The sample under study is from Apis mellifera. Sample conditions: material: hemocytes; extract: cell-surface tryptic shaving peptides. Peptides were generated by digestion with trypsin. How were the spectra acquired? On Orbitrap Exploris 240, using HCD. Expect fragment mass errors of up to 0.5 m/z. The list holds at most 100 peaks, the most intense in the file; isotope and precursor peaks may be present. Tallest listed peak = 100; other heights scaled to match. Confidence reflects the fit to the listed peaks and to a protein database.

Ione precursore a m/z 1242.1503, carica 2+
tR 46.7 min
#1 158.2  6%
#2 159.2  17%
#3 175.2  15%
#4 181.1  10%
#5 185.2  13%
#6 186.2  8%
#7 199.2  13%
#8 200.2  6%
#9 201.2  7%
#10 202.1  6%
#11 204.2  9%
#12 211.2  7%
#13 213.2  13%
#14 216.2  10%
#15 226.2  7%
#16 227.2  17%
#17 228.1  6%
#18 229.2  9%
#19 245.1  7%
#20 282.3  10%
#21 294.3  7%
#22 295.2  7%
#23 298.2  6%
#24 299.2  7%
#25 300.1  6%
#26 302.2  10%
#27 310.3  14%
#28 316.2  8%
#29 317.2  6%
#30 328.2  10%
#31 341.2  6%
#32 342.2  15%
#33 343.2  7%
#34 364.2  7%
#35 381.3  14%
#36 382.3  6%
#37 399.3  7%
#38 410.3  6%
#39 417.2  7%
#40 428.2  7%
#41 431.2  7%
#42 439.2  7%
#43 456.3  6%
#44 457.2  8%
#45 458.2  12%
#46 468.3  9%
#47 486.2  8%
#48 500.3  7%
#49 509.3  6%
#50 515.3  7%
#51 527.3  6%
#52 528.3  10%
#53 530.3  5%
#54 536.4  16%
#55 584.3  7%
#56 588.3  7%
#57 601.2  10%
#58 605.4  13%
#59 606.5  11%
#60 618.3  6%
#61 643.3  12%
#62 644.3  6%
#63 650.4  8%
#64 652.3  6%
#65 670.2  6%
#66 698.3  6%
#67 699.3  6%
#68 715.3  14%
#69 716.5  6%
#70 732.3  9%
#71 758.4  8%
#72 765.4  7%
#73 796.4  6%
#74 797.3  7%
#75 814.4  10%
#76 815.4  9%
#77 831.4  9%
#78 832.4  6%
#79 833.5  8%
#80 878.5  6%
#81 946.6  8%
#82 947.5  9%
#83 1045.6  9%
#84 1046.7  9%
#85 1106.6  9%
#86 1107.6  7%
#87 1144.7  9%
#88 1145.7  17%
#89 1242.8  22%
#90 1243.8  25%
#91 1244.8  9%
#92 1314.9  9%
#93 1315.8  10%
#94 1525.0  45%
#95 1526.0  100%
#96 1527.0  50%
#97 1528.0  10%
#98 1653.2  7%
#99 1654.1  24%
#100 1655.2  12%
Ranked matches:
#1 N[+0.9840]GEDSNNVKPLAVVVLNNPGIYR (0.95)
Mods: deamidation on N1 | Calculated monoisotopic mass: 2482.2816 Da | Intensity explained: 22% | Cleavages seen: 13 of 22 | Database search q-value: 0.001 | Protein match: Translocon-associated protein subunit delta (LOC552227, A0A7M7RBD1)
Matched peaks: 158.2 -> y1-NH3, 175.2 -> y1, 302.2 -> b3, 399.3 -> b4-H2O, 417.2 -> b4, 486.2 -> b5-H2O, 588.3 -> y5-NH3, 601.2 -> b6-NH3, 605.4 -> y5, 618.3 -> b6, 715.3 -> b7-NH3, 716.5 -> b7-NH3 isotope, 732.3 -> b7, 814.4 -> b8-NH3, 831.4 -> b8, 832.4 -> b8 isotope, 833.5 -> y7, 946.6 -> y8, 1045.6 -> y9, 1144.7 -> y10, 1314.9 -> y12, 1525.0 -> y14, 1653.2 -> y15